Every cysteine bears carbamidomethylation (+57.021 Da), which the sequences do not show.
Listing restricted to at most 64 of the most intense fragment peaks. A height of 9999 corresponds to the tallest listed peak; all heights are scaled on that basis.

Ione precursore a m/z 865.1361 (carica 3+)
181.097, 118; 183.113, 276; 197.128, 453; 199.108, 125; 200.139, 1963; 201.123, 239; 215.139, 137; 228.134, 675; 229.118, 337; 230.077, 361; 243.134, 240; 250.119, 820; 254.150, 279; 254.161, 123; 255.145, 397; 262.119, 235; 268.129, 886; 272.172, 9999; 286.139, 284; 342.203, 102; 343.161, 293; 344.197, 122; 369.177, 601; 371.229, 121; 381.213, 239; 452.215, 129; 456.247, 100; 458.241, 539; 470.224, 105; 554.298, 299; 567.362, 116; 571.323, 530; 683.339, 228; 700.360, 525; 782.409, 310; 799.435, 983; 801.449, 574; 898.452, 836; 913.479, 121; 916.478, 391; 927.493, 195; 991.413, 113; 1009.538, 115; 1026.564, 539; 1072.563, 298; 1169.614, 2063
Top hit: NIPVFNLEVPTSLPGVDTSILDPR
Est. probability: 0.90
Other possibilities: none found
Modified residues: none
Chemical formula: C117H189N29O37
Bond coverage: 9 of 23
Organism: Aliivibrio salmonicida
Neutral mass: 2592.386 Da
Order not fixed by the main ion series: N1-I2, P3-F5, N6-E8, P10-L13, G15-V16, T18-D22, P23-R24
What each peak is: int. PT-H2O 181.10, int. SL-H2O 183.11, int. PV 197.13, int. PT 199.11, a2 200.14, int. SL 201.12, int. LE-CO 215.14, b2 228.13, int. EV 229.12, int. LE 243.13, int. PGV 254.15, y2-H2O 254.16, y2-NH3 255.15, int. FN 262.12, int. PTS-H2O 268.13, y2 272.17, int. PTS 286.14, int. LEV 342.20, int. PVF 344.20, int. PGVD 369.18, int. NLEV 456.25, int. PVFN 458.24, int. PGVDT 470.22, b5-NH3 554.30, b5 571.32, y7 801.45, y8 916.48, b8 927.49, b9-NH3 1009.54, b9 1026.56, y10 1072.56, y11 1169.61

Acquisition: In terms of species, the sample is from Aliivibrio salmonicida LFI1238. Cultures in minimal medium with 1% beta-chitin harvested at mid-exponential phase; supernatant, pellet and chitin-bound fractions; BugBuster lysis, TCA precipitation, short SDS-gel cleanup, in-gel trypsin digestion, C18 ZipTip; label-free LC-MS/MS on Q Exactive. Recorded for this sample: strain: LFI1238; medium: minimal medium with 1% beta-chitin as sole carbon source; time: mid-exponential phase. The sample was digested using trypsin. Instrument: Q Exactive, HCD.